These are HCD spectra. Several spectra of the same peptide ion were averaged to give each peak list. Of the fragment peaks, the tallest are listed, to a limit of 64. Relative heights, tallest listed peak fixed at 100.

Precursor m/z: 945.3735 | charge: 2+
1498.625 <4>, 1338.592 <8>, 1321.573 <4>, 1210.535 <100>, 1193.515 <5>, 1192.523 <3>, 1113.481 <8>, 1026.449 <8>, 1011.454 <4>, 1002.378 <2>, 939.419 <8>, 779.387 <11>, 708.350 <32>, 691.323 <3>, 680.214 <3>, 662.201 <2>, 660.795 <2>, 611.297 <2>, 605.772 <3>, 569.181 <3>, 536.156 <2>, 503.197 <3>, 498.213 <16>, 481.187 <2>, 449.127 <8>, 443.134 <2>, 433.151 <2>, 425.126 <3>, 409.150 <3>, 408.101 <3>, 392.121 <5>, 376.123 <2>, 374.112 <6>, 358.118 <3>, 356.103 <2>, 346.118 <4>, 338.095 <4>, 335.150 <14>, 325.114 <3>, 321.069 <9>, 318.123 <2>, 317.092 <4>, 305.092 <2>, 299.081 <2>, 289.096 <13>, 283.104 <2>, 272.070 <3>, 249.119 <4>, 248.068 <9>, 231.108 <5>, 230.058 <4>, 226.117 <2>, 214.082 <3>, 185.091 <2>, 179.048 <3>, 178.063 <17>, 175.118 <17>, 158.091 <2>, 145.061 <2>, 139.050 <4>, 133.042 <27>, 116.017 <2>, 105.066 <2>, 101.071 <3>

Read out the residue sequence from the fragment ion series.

Precursor m/z 945.3735, charge 2+, neutral mass 1888.732 Da.

Starting from water plus a proton (19.018), the y series reads from the C-terminus:
y1 175.118: +156.100 = R
y 335.150: +160.032 = maybe C + G; order not shown
y 498.213: +163.063 = Y
y 611.297: +113.084 = L/I
y 708.350: +97.053 = P
y 779.387: +71.037 = A
y 939.419: +160.032 = maybe C + G; order not shown
y 1026.449: +87.030 = S
y 1113.481: +87.032 = S
y 1210.535: +97.054 = P
y 1338.592: +128.057 = Q
y 1498.625: +160.033 = maybe C + G; order not shown
Remaining mass between the last y ion and MH+: 391.11 = a stretch that the mass alone does not identify

The b series is read from the N-terminus and starts from a proton (1.007):
b2 145.061: +144.054 = maybe G + S; order not shown
b 392.121: +247.060 = a stretch that the mass alone does not identify
b 680.214: +288.093 = a stretch that the mass alone does not identify

Partial sequence: {144.054}{247.060}{160.033}QPSS{160.032}APLY{160.032}R. Read L as L or I.

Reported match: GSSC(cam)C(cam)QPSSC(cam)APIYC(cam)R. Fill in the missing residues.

Gap 144.054 -> GS (144.053)
Gap 247.060 -> SC(cam) (247.063)
Gap 160.033 -> C(cam) (160.031)
Gap 160.032 -> C(cam) (160.031)
Gap 160.032 -> C(cam) (160.031)
The peptide's calculated mass is 1888.732 Da.

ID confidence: 99%
Peaks accounted for: 175.118 y1; 335.150 y2; 498.213 y3; 611.297 y4; 708.350 y5; 779.387 y6; 939.419 y7; 1026.449 y8; 1113.481 y9; 1210.535 y10; 605.772 y10++; 1338.592 y11; 1498.625 y12; 145.061 b2; 392.121 b4; 680.214 b6; 158.091 y1-NH3; 318.123 y2-NH3; 481.187 y3-NH3; 691.323 y5-NH3; 1192.523 y10-H2O; 1193.515 y10-NH3; 1321.573 y11-NH3; 660.795 y11-H2O++; 214.082 b3-H2O; 374.112 b4-H2O; 662.201 b6-H2O; 185.091 PS internal; 226.117 QP internal; 230.058 SC(cam)-H2O internal; 248.068 SC(cam) internal; 289.096 C(cam)Q internal; 321.069 C(cam)C(cam) internal; 408.101 SC(cam)C(cam) internal; 449.127 C(cam)C(cam)Q internal; 503.197 PSSC(cam)A internal; 536.156 SC(cam)C(cam)Q internal; 101.071 Q immonium; 133.042 C(cam) immonium